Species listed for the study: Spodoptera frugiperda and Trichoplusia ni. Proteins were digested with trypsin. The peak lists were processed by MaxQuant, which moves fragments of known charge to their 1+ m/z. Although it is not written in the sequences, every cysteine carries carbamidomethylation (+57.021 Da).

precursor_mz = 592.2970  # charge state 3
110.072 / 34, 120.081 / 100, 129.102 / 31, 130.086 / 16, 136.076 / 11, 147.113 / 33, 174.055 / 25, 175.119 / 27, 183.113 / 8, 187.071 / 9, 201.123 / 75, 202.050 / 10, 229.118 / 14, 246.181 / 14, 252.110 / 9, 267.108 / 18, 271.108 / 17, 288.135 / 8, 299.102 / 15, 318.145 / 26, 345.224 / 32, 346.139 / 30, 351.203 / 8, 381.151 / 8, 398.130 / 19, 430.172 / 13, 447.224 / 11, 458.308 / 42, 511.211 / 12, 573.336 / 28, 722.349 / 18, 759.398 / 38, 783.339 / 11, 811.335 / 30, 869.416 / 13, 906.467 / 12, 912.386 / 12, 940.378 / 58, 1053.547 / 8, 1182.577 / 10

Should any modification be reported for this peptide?
No reportable modification.

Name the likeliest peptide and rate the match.
DLLNHEFFGEDIGLR
Assignment confidence: confident, 99%

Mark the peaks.
175.119: y1
345.224: y3
458.308: y4
573.336: y5
759.398: y7
906.467: y8
1182.577: y10
229.118: b2
722.349: b6
869.416: b7
201.123: a2
187.071: GE internal
252.110: NH internal
267.108: HE internal
381.151: NHE internal
110.072: imm. H
120.081: imm. F

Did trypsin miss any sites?
There are none.

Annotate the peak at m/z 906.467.
For m/z 906.467, the assignment is y8: the last 8 residues (FGEDIGLR), charge 1+.

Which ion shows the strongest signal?
m/z 120.081 is labelled imm. F, which refers to the immonium ion of phenylalanine.